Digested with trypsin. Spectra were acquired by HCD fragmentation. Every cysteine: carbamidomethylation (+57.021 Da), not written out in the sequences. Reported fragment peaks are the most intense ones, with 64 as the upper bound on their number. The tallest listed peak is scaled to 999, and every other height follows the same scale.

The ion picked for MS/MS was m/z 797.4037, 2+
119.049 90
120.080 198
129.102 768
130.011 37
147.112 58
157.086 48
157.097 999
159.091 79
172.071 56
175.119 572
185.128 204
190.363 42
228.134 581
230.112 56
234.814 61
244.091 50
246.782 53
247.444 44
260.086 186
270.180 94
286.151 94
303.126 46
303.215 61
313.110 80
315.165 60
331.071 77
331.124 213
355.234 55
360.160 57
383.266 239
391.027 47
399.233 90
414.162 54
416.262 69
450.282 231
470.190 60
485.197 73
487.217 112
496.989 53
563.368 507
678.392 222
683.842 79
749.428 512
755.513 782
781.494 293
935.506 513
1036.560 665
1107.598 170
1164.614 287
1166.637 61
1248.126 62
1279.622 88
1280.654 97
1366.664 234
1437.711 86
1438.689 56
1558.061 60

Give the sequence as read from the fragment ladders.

Taking the precursor at m/z 797.4037 with its charge of 2+, we get a neutral mass of 1592.793 Da.

Here is the y series, read from the C-terminus and starting from water plus a proton (19.018):
y1 175.119: +156.101 = R
y2 303.215: +128.096 = K
y3 450.282: +147.067 = F
y4 563.368: +113.086 = L/I
y5 678.392: +115.024 = D
y6 749.428: +71.036 = A
y7 935.506: +186.078 = W
y8 1036.560: +101.054 = T
y9 1107.598: +71.038 = A
y10 1164.614: +57.016 = G
y11 1279.622: +115.008 = D
y12 1366.664: +87.042 = S
y13 1437.711: +71.047 = A
Step from the last y ion to MH+: 156.09 = maybe R, or G + V; order not shown

b series, N-terminal end first, starting from the mass of a proton (1.007):
b(n) 157.097: +156.090 = maybe R, or G + V; order not shown
b(n) 228.134: +71.037 = A
b(n) 315.165: +87.031 = S
b(n) 487.217: +172.052 = maybe D + G; order not shown

What the steps support is (156.090 Da)ASDGATWADLFKR; they leave the rest open. I and L are not distinguished.

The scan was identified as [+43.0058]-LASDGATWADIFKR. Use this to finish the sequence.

[+43.0058]-L weighs 156.090, for the gap of 156.090.
The whole peptide comes to 1592.795 Da, against 1592.793 measured.

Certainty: 99%
Ions assigned: 175.119: y1 +R, 303.215: y2 +K, 450.282: y3 +F, 563.368: y4 +I, 678.392: y5 +D, 749.428: y6 +A, 935.506: y7 +W, 1036.560: y8 +T, 1107.598: y9 +A, 1164.614: y10 +G, 1279.622: y11 +D, 1366.664: y12 +S, 683.842: y12^2+, 1437.711: y13 +A, 157.097: b1 +[+43.0058]-L, 228.134: b2 +A, 315.165: b3 +S, 487.217: b5 +DG, 129.102: a1, 230.112: internal GAT, 244.091: internal DGA, 260.086: internal SDG, 331.124: internal ASDG, 120.080: Imm-F, 159.091: Imm-W